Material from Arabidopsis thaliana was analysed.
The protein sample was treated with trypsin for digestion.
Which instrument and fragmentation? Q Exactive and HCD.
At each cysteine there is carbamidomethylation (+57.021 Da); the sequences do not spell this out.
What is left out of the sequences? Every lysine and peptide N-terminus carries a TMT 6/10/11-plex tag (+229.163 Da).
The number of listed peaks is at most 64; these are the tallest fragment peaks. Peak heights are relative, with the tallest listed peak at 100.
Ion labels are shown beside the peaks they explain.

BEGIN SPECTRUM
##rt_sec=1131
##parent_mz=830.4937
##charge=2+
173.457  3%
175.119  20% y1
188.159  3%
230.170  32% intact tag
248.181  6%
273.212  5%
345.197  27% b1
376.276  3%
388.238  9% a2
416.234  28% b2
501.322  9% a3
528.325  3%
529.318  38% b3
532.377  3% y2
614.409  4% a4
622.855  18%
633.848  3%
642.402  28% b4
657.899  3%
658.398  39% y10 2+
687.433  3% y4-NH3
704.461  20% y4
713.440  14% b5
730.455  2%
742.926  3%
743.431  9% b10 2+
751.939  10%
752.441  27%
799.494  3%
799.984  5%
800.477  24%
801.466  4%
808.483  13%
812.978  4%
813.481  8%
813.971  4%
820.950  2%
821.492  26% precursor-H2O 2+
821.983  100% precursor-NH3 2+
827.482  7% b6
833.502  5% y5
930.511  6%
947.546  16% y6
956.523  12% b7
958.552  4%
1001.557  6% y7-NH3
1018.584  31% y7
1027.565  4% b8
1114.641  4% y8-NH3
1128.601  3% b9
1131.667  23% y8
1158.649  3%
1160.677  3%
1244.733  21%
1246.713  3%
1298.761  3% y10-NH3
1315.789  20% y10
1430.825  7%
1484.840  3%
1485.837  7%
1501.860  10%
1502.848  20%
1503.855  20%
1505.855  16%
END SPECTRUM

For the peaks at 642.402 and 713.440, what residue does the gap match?
Observed 71.038, residue mass 71.037, matched to alanine (A).

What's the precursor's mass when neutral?
It comes to 1658.973 Da, via (m/z − 1.00728) × 2.

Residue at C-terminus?
Arginine, R.

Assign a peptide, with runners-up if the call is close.
DALLANEATKR (confidence 99%)

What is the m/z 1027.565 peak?
m/z 1027.565 is identified as b8, representing the first 8 residues (DALLANEA), charge 1+.

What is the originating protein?
Annexin D1 (ANN1, Q9SYT0), residues 88 to 98.

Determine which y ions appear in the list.
y1, y2, y4, y5, y6, y7, y8 and y10.

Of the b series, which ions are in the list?
b1, b2, b3, b4, b5, b6, b7, b8, b9 and b10.